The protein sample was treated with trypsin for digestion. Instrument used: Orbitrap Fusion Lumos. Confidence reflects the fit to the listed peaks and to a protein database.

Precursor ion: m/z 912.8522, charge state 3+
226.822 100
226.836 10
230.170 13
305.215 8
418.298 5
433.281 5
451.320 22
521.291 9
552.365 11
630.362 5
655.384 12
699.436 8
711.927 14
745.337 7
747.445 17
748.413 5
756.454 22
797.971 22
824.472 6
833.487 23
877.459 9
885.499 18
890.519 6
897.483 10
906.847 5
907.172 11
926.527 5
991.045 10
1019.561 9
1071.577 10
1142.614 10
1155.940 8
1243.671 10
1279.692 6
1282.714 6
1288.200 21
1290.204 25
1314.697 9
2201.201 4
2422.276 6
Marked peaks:
mz,ion
305.215,tag ion
451.320,y(1)
521.291,b(2)
552.365,y(2)
655.384,b(6)++
699.436,y(3)
711.927,b(7)++
747.445,b(8)++
748.413,b(4)
756.454,y(4)
797.971,b(9)++
824.472,b(10)-H2O++
833.487,b(10)++
877.459,b(5)
885.499,y(5)
906.847,precursor-H2O+++
907.172,precursor-NH3+++
926.527,b(11)++
991.045,b(12)++
1019.561,b(13)++
1071.577,y(6)
1142.614,y(7)
1243.671,y(8)
1314.697,y(9)
Call: [+304.2071]-SELNEK[+304.2071]LATAWEGFTK[+304.2071]
Certainty: almost certain
Modifications: a TMTpro tag on the N-terminus, a TMTpro tag on K6 and a TMTpro tag on K16 | Formula: C106[13C]21H201N23[15N]6O36 | Calculated monoisotopic mass: 2735.5316 Da | Intensity explained: 55% | Cleavages seen: 13 of 15 | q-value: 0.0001 | Neutral mass: 2735.535 Da | Stretches of unproven order: S1-E2, L3-N4